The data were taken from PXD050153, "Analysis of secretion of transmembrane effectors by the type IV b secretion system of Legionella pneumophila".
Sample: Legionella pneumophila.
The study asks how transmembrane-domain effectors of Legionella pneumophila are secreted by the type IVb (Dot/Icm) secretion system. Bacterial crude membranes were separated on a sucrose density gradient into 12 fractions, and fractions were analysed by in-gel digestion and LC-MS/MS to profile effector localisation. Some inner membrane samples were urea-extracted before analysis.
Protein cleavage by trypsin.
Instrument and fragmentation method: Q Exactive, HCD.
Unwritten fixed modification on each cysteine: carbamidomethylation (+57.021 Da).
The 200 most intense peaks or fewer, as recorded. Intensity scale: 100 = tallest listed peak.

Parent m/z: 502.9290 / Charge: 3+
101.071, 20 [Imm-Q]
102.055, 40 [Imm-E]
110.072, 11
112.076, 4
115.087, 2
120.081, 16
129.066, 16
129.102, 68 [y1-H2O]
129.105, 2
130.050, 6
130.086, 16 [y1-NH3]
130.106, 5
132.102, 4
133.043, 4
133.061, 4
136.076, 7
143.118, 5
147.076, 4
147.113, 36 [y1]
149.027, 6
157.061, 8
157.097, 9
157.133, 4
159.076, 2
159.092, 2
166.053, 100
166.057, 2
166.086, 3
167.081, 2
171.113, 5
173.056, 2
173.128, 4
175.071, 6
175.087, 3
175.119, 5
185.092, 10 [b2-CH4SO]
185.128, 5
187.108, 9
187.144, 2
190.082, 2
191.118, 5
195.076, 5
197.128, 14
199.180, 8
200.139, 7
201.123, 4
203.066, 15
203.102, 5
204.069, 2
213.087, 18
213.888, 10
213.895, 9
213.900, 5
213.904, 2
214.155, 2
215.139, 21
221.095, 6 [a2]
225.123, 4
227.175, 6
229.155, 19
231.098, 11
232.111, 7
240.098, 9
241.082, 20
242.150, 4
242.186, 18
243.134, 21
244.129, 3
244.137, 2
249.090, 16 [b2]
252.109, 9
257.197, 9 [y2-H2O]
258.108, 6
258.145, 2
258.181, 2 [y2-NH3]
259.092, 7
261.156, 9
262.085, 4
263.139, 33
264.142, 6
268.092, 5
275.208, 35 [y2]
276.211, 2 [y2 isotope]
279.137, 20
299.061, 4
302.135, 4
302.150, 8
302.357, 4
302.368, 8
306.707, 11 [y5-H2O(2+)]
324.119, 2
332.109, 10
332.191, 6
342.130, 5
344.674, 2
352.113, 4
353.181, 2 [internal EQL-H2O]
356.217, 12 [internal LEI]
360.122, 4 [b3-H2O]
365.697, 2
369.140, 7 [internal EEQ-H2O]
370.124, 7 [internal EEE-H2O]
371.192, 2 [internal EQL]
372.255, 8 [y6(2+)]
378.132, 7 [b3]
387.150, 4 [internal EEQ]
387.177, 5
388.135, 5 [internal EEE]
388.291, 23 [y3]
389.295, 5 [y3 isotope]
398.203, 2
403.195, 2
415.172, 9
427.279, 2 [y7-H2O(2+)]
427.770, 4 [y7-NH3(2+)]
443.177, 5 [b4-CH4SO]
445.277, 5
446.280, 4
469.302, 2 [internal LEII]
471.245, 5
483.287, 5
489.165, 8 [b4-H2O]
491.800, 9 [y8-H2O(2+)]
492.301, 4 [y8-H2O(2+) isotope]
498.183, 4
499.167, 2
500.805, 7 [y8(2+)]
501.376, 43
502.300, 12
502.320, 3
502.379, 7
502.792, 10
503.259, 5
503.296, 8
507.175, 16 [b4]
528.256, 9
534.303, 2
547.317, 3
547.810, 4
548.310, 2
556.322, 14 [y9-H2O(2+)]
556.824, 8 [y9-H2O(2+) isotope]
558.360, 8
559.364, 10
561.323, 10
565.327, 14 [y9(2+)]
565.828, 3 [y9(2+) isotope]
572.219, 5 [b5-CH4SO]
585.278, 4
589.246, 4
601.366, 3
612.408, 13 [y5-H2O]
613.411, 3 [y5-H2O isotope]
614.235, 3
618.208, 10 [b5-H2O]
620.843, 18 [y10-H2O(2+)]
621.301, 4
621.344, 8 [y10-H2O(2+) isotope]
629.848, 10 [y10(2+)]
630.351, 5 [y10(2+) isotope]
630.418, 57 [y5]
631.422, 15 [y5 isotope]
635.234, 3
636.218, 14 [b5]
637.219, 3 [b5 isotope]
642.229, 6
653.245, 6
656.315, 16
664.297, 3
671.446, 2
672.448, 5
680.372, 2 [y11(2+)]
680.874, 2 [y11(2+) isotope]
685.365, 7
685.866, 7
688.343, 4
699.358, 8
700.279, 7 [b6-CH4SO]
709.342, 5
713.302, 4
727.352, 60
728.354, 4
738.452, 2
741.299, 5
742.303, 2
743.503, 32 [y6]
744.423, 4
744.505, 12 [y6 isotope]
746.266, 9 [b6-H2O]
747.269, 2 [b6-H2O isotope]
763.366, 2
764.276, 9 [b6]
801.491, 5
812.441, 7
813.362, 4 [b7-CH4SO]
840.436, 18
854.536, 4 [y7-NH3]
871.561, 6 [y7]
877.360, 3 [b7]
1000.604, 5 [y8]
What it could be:
1. M[Oxidation]TEEEQLEIIKK - 99%
Calculated monoisotopic mass: 1505.7647 Da
Error: +0.3 ppm
Bonds covered: 10 of 11
Termini: one end was not made by the enzyme
Stretches of unproven order: E8-I9